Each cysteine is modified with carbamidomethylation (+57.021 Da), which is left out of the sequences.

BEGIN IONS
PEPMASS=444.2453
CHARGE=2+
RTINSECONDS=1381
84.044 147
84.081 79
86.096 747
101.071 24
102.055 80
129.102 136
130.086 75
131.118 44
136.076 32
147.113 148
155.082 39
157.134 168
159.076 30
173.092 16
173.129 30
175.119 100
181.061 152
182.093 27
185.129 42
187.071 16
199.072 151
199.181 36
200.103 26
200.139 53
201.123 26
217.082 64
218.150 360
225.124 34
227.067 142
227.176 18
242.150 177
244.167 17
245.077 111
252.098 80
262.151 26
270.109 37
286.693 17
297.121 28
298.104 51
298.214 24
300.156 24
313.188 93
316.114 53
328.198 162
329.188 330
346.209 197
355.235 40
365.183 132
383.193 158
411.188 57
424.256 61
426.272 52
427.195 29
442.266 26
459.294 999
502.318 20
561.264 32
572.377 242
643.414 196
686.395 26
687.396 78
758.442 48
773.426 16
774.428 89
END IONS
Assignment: EDAILQAK
Conf.: 99%
PTMs: none
Formula: C38H66N10O14
Calculated monoisotopic mass: 886.4760 Da
Error: +0.1 ppm
Explained intensity: 74%
Source protein: DUF1995 domain-containing protein (KIW84_057013, A0A9D4X4Q5)
Location: 81-88
Neutral mass: 886.476 Da
Fragment assignments: y1 = 147.11; y2 = 218.15; y3 = 346.21; y4 = 459.29; y5 = 572.38; y5^2 = 286.69; y6 = 643.41; y7 = 758.44; b2 = 245.08; b3 = 316.11; y1-H2O = 129.10; y1-NH3 = 130.09; y2-H2O = 200.14; y2-NH3 = 201.12; y3-H2O = 328.20; y4-NH3 = 442.27; b2-H2O = 227.07; b3-H2O = 298.10; b4-H2O = 411.19; a1 = 102.06; a2 = 217.08; AI-CO internal = 157.13; DA-CO internal = 159.08; AI internal = 185.13; DA internal = 187.07; IL-CO internal = 199.18; QA internal = 200.10; IL internal = 227.18; LQ internal = 242.15; AIL internal = 298.21; DAI internal = 300.16; LQA internal = 313.19; ILQ internal = 355.24; AILQ internal = 426.27; imm E-H2O = 84.04; imm K-NH3 = 84.08; imm L/I = 86.10; imm Q = 101.07

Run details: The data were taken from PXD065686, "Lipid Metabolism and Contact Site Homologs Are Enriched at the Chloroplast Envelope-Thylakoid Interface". The sample is from Lathyrus oleraceus. The sample: material: chloroplast membrane fraction; extract: sucrose gradient membrane fraction, in-gel tryptic digest. Digestion enzyme: trypsin. MS instrument: Orbitrap Eclipse.